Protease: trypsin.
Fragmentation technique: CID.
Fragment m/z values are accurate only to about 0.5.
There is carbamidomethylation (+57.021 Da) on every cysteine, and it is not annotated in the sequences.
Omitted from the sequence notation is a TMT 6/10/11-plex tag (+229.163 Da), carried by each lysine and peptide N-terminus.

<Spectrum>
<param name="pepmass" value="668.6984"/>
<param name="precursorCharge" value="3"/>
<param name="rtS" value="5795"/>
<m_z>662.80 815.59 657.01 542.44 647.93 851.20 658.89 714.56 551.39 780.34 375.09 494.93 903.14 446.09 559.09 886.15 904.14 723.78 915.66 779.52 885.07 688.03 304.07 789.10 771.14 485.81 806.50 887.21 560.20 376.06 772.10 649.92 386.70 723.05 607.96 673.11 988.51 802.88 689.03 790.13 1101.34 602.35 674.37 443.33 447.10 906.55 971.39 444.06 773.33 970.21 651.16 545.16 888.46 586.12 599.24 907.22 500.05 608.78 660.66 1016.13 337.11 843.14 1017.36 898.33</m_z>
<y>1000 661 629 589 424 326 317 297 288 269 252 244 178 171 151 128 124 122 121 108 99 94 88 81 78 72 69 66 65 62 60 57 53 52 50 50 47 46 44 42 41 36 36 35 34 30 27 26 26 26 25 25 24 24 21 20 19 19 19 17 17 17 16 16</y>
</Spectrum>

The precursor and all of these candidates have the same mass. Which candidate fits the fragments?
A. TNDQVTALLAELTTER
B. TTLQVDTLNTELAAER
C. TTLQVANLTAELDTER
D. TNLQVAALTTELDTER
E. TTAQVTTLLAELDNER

Chosen: B (TTLQVDTLNTELAAER). The b and y ions that match come to 9 for A, 14 for B, 5 for C, 3 for D and 1 for E.

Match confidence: 99%
Labelled peaks: p-H2O^3 at 662.80, b13^2 at 815.59, b8-H2O^2 at 542.44, b14^2 at 851.20, b10^2 at 658.89, b8^2 at 551.39, b12^2 at 780.34, y3 at 375.09, y8 at 903.14, y4 at 446.09, y5 at 559.09, y8-NH3 at 886.15, y8+i at 904.14, b11^2 at 723.78, b15^2 at 915.66, y6 at 688.03, y2 at 304.07, y7 at 789.10, y5+i at 560.20, y3+i at 376.06, b4 at 673.11, b7 at 988.51, y6+i at 689.03, y7+i at 790.13, b8 at 1101.34, y4+i at 447.10, b7-NH3 at 971.39, b3 at 545.16